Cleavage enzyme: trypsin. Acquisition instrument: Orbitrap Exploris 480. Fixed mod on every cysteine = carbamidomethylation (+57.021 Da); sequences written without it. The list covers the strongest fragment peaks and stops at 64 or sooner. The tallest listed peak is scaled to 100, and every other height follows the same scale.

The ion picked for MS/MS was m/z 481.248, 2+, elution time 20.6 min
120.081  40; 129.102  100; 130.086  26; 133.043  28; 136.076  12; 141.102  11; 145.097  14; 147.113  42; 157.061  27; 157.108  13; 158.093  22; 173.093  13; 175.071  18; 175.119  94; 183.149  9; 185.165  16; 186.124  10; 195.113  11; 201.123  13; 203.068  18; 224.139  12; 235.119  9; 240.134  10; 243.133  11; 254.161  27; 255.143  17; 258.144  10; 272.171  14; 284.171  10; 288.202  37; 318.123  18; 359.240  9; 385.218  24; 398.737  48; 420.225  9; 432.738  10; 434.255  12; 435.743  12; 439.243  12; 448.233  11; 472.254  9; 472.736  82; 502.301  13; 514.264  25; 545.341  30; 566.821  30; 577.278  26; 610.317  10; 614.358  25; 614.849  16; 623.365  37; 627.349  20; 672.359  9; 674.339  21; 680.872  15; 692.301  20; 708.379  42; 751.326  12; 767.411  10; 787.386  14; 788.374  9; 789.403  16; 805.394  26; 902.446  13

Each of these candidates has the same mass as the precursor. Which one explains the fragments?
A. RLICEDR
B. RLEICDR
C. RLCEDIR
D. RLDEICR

The answer is D. The b and y ion matches total 5 for A, 5 for B, 5 for C and 9 for D.

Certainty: 0.99
Fragment matches: [(133.043, "immonium C(cam)"), (157.108, "y1-H2O"), (158.093, "y1-NH3"), (175.119, "y1"), (318.123, "y2-NH3"), (385.218, "b3"), (448.233, "y3"), (472.736, "p-NH3²⁺"), (514.264, "b4"), (577.278, "y4"), (610.317, "b5-NH3"), (627.349, "b5"), (692.301, "y5"), (787.386, "b6"), (788.374, "y6-NH3"), (805.394, "y6")]